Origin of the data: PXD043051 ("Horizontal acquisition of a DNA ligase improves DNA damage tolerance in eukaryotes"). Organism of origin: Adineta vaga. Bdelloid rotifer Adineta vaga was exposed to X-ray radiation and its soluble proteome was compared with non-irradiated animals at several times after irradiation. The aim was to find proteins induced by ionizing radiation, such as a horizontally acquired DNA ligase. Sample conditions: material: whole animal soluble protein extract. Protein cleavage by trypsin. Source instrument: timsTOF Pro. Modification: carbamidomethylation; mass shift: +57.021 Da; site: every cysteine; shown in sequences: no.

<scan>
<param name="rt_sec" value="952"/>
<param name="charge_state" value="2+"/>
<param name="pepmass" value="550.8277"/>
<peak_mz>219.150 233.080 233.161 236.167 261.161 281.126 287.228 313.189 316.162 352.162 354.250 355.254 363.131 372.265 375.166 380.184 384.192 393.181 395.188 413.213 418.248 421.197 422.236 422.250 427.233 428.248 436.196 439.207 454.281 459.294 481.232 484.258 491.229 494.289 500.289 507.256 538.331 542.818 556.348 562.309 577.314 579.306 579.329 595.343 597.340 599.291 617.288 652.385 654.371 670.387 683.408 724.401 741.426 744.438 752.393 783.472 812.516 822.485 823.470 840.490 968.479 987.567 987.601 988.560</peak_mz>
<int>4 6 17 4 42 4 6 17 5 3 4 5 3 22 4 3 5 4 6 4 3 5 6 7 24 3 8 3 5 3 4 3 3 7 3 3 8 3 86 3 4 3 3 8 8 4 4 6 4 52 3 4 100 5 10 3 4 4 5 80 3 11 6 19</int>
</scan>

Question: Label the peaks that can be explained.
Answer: a2 233.161, b2 261.161, internal PSK 313.189, y3-H2O 354.250, y3 372.265, internal NPSK 427.233, y4 459.294, y9++ 494.289, y5-H2O 538.331, y5 556.348, y6-H2O 652.385, y6 670.387, y7-NH3 724.401, y7 741.426, y8-H2O 822.485, y8-NH3 823.470, y8 840.490, y9 987.567

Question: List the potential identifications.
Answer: IFVANPSKPK - confident

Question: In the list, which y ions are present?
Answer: y3, y4, y5, y6, y7, y8 and y9.

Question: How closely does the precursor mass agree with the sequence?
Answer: The theoretical value, m/z 550.8268, yields a relative error of +1.7 ppm.

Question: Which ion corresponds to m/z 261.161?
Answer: The peak at m/z 261.161 is b2: the first 2 residues (IF), charge 1+.

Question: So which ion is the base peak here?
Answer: The peak at m/z 741.426 is y7: the last 7 residues (ANPSKPK), charge 1+.